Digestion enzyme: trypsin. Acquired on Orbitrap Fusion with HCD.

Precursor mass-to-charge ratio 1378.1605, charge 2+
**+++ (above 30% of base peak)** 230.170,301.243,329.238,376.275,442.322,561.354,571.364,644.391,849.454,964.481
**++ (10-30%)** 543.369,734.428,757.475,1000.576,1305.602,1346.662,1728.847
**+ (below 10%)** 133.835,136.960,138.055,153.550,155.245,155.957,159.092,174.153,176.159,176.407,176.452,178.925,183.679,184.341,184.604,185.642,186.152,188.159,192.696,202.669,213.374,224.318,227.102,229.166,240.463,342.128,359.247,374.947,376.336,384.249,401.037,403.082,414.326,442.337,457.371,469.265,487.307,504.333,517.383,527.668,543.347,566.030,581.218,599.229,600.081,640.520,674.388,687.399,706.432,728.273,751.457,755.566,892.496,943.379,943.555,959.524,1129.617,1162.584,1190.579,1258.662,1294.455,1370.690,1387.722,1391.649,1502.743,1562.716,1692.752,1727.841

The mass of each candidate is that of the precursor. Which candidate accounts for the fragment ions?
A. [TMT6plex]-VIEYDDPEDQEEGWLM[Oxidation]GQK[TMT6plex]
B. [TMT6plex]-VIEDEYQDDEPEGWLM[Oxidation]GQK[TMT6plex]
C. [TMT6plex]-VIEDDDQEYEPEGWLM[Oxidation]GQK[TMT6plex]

A.

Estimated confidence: good, 95%
Annotated peaks:
imm. W	159.092
internal-PE	227.102
tag ion	230.170
a1	301.243
b1	329.238
internal-DPE	342.128
y1-17	359.247
y1	376.275
a2	414.326
b2	442.322
y2-17	487.307
y2	504.333
y3-18	543.347
a3	543.369
y3	561.354
b3	571.364
internal-PEDQE	599.229
y4-64	644.391
a4	706.432
internal-PEDQEE	728.273
b4	734.428
y5-64	757.475
b5	849.454
y6-64	943.555
b6	964.481
y7-64	1000.576
y8-64	1129.617
a8	1162.584
b8	1190.579
y9-64	1258.662
b9	1305.602
b11	1562.716
y13-64	1727.841
y13-64 isotope	1728.847